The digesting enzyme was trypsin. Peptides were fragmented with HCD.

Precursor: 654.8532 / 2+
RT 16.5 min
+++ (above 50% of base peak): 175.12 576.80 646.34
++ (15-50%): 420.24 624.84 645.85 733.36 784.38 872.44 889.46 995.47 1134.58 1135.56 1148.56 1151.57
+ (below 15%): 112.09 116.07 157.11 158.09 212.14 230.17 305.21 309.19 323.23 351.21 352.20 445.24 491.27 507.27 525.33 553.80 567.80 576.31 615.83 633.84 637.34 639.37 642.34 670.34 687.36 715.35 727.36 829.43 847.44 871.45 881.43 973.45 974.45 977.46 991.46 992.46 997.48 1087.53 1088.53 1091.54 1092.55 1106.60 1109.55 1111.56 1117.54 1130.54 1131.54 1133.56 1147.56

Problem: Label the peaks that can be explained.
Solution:
175.12: y1
525.33: y4
639.37: y6
889.46: y8
445.24: y8^2
420.24: b1
507.27: b2
670.34: b3
727.36: b4
784.38: b5
881.43: b6
1134.58: b8
567.80: b8^2
157.11: y1-18
158.09: y1-17
871.45: y8-18
872.44: y8-17
642.34: a3
1106.60: a8
645.85: p-18^2
646.34: p-17^2
351.21: int. PPR
112.09: immonium R-17
305.21: whole tag

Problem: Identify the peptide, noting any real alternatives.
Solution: [TMTpro]-DSYGGPPRR
Match confidence: 99%